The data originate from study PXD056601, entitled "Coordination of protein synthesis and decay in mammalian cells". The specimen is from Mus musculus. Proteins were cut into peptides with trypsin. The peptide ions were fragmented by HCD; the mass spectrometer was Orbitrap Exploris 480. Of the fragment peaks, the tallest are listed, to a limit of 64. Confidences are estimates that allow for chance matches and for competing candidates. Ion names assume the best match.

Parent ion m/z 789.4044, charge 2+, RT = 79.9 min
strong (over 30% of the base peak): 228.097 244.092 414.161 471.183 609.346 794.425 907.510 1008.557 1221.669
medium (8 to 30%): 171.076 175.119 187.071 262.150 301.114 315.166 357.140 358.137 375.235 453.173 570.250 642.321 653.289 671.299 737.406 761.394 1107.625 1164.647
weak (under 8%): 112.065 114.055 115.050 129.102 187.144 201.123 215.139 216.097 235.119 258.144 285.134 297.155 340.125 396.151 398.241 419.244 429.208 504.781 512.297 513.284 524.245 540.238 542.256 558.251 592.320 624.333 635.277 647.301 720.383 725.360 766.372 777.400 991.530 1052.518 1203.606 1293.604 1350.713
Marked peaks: 114.055 = b1, 115.050 = int(GG), 171.076 = b2, 175.119 = y1, 187.071 = int(GE), 187.144 = int(TL-CO), 201.123 = int(VT), 215.139 = int(TL), 228.097 = b3, 235.119 = int(PH), 244.092 = int(GGE), 258.144 = int(GVT), 262.150 = y2, 301.114 = int(GGEG), 315.166 = int(GGVT), 357.140 = b4, 375.235 = y3, 396.151 = b5-H2O, 414.161 = b5, 453.173 = b6-H2O, 471.183 = b6, 504.781 = y9^2+, 512.297 = y4, 542.256 = a7, 570.250 = b7, 592.320 = y5-NH3, 609.346 = y5, 653.289 = b8-H2O, 671.299 = b8, 720.383 = y6-NH3, 737.406 = y6, 766.372 = b9-H2O, 777.400 = y7-NH3, 794.425 = y7, 907.510 = y8, 991.530 = y9-NH3, 1008.557 = y9, 1107.625 = y10, 1164.647 = y11, 1221.669 = y12, 1350.713 = y13
Sequence: (+42.01)-AGGEGGVTLGQPHLSR
Est. probability: 99%
Mods: acetylation on the N-terminus | Molecular formula: C66H108N22O23 | Calculated monoisotopic mass: 1576.7958 Da | Precursor error: -1.0 ppm | Matched intensity: 87% | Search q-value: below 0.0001 | Source protein: Eukaryotic translation initiation factor 2 subunit 3, X-linked (Eif2s3x, Q9Z0N1) | Location: 2-17 | Protein's organism: Mus musculus | Observed mass: 1576.794 Da | Residues the ladder does not order: none